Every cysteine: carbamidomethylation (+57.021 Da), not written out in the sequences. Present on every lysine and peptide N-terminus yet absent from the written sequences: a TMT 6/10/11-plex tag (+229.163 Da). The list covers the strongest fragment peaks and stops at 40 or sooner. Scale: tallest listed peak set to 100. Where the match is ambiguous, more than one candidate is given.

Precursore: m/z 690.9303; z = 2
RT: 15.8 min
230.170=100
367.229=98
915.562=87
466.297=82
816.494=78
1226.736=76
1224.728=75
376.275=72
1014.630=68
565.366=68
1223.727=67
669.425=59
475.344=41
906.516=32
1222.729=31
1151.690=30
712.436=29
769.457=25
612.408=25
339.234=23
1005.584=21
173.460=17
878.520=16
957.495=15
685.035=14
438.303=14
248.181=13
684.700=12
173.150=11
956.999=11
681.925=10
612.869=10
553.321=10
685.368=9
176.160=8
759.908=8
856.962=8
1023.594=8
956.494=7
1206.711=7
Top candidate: HVVFGHVK
Estimated confidence: firm
Modified residues: only the fixed ones; Molecular formula: C60[13C]8H107N15[15N]2O13; Monoisotopic mass: 1379.8443 Da; Bonds covered: 7 of 7; From protein: Peptidyl-prolyl cis-trans isomerase F, mitochondrial (PPIF, P30405); Residues: 168-175; Protein's organism: Homo sapiens; Neutral mass: 1379.846 Da; Residues whose order the peaks leave open: none
Ion assignments:
cleaved tag 230.170
a1 339.234
b1 367.229
y1 376.275
a2 438.303
b2 466.297
y2 475.344
b3 565.366
y3 612.408
y4 669.425
precursor-H2O++ 681.925
b4 712.436
b5 769.457
y5 816.494
a6 878.520
b6 906.516
y6 915.562
b7 1005.584
y7 1014.630

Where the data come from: Organism: Homo sapiens. Protease for the digest: trypsin. The mass spectrometer used was Orbitrap Fusion, with HCD as the fragmentation method.